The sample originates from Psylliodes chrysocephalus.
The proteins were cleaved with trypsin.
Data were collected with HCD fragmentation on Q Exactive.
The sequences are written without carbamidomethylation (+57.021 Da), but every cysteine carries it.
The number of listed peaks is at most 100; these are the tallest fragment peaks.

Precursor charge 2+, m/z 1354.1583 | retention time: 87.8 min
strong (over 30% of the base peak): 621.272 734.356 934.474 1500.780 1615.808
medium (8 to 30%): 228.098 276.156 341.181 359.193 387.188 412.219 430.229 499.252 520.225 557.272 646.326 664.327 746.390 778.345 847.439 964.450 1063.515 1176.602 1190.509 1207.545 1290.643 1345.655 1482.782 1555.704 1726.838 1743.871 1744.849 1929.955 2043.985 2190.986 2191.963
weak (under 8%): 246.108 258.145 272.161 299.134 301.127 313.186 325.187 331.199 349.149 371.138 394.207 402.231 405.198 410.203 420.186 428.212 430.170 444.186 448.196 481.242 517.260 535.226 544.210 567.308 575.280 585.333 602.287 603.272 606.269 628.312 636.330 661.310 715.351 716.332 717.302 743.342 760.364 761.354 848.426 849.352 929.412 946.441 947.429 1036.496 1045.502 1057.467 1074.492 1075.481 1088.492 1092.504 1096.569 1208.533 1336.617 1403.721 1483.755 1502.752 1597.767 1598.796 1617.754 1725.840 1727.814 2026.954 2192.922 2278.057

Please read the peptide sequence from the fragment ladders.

With m/z 1354.1583 and charge 2+, the precursor has a neutral mass of 2706.302 Da.

y series read C-terminus first; origin at water plus a proton (19.018):
y2 276.156: +257.138 = a gap that may be E + K, or R + T (this step gives no order)
y3 405.198: +129.042 = E
y4 520.225: +115.027 = D
y5 621.272: +101.047 = T
y6 734.356: +113.084 = L/I
y7 847.439: +113.083 = L/I
y8 934.474: +87.035 = S
y9 1063.515: +129.041 = E
y10 1176.602: +113.087 = L/I
y11 1290.643: +114.041 = N
y12 1403.721: +113.078 = L/I
y13 1500.780: +97.059 = P
y14 1615.808: +115.028 = D
y15 1743.871: +128.063 = Q
y16 1929.955: +186.084 = W
y17 2043.985: +114.030 = N
Subtracting the last y ion from MH+: 663.32 = a stretch of undetermined residues

b series, N-terminal end first, starting from the mass of a proton (1.007):
b ion 246.108: +245.101 = a gap that may be M + N (this step gives no order)
b ion 359.193: +113.085 = L/I
b ion 430.229: +71.036 = A
b ion 517.260: +87.031 = S
b ion 664.327: +147.067 = F
b ion 964.450: +300.123 = a gap that may be H + Y, or N + W (this step gives no order)
b ion 1092.504: +128.054 = Q
b ion 1207.545: +115.041 = D

These singly charged ions give only part of the sequence: [gap 245.101]LASFNWQDPLNLESLLTDE[gap 257.138]. Read L as L or I.

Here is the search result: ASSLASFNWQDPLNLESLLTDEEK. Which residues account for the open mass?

ASS accounts for the 245.101 gap (calc. 245.101).
EK accounts for the 257.138 gap (calc. 257.138).
The peptide's calculated mass is 2706.302 Da.

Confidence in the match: firm
Annotated peaks: b3-H2O+ 228.098, b3+ 246.108, y2-H2O+ 258.145, SLA internal 272.161, y2+ 276.156, NW internal 301.127, PLN internal 325.187, a4+ 331.199, b4-H2O+ 341.181, SFN internal 349.149, b4+ 359.193, y3-H2O+ 387.188, y3+ 405.198, b5-H2O+ 412.219, ASFN internal 420.186, WQD internal 430.170, b5+ 430.229, FNW internal 448.196, b6-H2O+ 499.252, b6+ 517.260, y4+ 520.225, SFNW internal 535.226, y5+ 621.272, b7-H2O+ 646.326, b7+ 664.327, y6+ 734.356, b8-H2O+ 760.364, b8-NH3+ 761.354, y7+ 847.439, y8+ 934.474, b9-H2O+ 946.441, b9-NH3+ 947.429, b9+ 964.450, y9-H2O+ 1045.502, y9+ 1063.515, b10-H2O+ 1074.492, b10-NH3+ 1075.481, b10+ 1092.504, y10+ 1176.602, b11-NH3+ 1190.509, b11+ 1207.545, y11+ 1290.643, prec-NH3++ 1345.655, y12+ 1403.721, y13-H2O+ 1482.782, y13-NH3+ 1483.755, y13+ 1500.780, y14+ 1615.808, y15-H2O+ 1725.840, y15-NH3+ 1726.838, y15+ 1743.871, y16+ 1929.955, y17-NH3+ 2026.954, y17+ 2043.985